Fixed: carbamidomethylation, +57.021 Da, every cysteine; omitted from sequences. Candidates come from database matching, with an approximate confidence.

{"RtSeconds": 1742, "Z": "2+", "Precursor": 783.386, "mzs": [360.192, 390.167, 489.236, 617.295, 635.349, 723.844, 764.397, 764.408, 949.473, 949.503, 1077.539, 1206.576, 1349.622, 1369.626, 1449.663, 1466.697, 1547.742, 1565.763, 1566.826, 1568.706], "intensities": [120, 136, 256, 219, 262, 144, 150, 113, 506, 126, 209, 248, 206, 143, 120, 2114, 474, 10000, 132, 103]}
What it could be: {"VPYEQGQEAFQAAK": "confident"}
Mods: none
Chemical formula: C70H104N18O23
Calculated monoisotopic mass: 1564.7522 Da
Matched intensity: 92%
Bonds covered: 7 of 13
Measured neutral mass: 1564.757 Da
Order taken from the database: G6-Q7, A9-K14
Explained peaks: 635.349 -> y6; 764.397 -> y7; 949.473 -> y9; 1077.539 -> y10; 1206.576 -> y11; 1369.626 -> y12; 1466.697 -> y13; 360.192 -> b3; 489.236 -> b4; 617.295 -> b5; 1449.663 -> y13-NH3; 1565.763 -> precursor; 390.167 -> internal-PYE

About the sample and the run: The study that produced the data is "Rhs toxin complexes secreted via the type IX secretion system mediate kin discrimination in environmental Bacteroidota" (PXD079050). Biological source: Chryseobacterium nematophagum. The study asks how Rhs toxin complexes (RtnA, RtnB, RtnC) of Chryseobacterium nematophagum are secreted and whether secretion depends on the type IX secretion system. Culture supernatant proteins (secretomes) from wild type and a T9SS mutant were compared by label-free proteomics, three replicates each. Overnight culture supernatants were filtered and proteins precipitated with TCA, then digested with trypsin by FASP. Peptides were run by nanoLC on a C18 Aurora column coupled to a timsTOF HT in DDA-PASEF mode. The protease used was trypsin. Instrument used: timsTOF HT.